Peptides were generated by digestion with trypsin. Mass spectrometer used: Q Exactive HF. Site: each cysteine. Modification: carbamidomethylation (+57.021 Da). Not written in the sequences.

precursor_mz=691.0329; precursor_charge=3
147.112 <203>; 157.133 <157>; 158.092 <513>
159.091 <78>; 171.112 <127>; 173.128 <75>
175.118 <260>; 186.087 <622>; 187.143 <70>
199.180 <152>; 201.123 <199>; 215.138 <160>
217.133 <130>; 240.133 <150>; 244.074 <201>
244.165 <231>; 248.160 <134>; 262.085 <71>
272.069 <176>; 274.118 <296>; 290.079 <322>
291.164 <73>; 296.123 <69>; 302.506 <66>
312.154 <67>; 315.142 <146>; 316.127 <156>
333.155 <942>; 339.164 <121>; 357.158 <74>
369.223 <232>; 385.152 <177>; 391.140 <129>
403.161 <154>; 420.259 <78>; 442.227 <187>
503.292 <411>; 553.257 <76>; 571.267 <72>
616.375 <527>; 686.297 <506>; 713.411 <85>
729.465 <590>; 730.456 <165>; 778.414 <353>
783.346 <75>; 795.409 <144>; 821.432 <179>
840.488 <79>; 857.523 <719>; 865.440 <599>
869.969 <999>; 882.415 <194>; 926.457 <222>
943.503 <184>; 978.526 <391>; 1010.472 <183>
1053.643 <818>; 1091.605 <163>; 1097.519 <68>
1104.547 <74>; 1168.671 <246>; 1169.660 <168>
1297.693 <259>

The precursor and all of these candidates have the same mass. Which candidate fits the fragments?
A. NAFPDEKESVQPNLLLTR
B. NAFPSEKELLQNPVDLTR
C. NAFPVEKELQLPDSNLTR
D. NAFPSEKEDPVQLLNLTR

D
For the b and y ions, the match counts are 8 for A, 9 for B, 7 for C and 14 for D.

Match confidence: 99%
Annotation:
158.092  a2+
175.118  y1+
186.087  b2+
187.143  internal-LT-CO
215.138  internal-LT
312.154  internal-DPV
315.142  b3-H2O+
316.127  b3-NH3+
333.155  b3+
420.259  y7-H2O++
442.227  internal-PSEK
503.292  y4+
571.267  internal-PSEKE
616.375  y5+
686.297  internal-PSEKED
713.411  y12++
729.465  y6+
821.432  y14++
840.488  y7-NH3+
857.523  y7+
869.969  y15++
943.503  y16++
1053.643  y9+
1168.671  y10+
1297.693  y11+